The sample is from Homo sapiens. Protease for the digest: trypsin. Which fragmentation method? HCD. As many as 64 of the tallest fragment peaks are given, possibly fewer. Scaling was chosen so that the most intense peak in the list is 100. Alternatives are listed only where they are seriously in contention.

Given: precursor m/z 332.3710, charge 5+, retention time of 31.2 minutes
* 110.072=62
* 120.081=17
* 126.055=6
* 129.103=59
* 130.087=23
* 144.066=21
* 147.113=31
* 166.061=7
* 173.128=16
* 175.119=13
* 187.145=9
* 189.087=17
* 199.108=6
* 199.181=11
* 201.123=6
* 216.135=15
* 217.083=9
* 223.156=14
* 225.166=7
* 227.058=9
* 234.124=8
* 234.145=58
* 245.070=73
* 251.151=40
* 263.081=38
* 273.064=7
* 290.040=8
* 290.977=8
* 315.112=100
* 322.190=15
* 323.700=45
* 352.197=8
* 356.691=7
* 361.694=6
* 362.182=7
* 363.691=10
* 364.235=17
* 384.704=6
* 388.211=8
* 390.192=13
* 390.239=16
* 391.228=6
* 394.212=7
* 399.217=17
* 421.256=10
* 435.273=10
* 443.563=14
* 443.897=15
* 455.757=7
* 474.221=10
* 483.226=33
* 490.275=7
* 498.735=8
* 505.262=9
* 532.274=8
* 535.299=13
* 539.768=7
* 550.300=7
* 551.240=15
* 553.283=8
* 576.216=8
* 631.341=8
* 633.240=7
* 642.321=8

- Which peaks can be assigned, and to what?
    147.113 y1 +K
  234.145 y2 +S
  390.239 y4 +GV
  505.262 y5 +D
  642.321 y6 +H
  390.192 y7^2 +H
  483.226 y9^2 +GE
  539.768 y10^2 +I
  443.563 y12^3 +HL
  217.083 b2 +DT
  129.103 y1-H2O
  130.087 y1-NH3
  216.135 y2-H2O
  474.221 y9-H2O^2
  189.087 a2
  553.283 precursor^3
  352.197 internal-TLH
  364.235 internal-LHL
  421.256 internal-HLIG
  110.072 H immonium
  443.897 y12^3+i

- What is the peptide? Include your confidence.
  DTLHLIGEHHDGVSK
Confidence: 99%
Other possibilities: none found

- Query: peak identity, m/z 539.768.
  mz=539.768; ion=y10^2; description=the last 10 residues (IGEHHDGVSK), charge 2+

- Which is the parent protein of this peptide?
  Killer cell immunoglobulin-like receptor 2DL2 (KIR2DL2, P43627), residues 68 to 82 (shared; other genes: 2).

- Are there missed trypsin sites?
  Missed cleavages: none.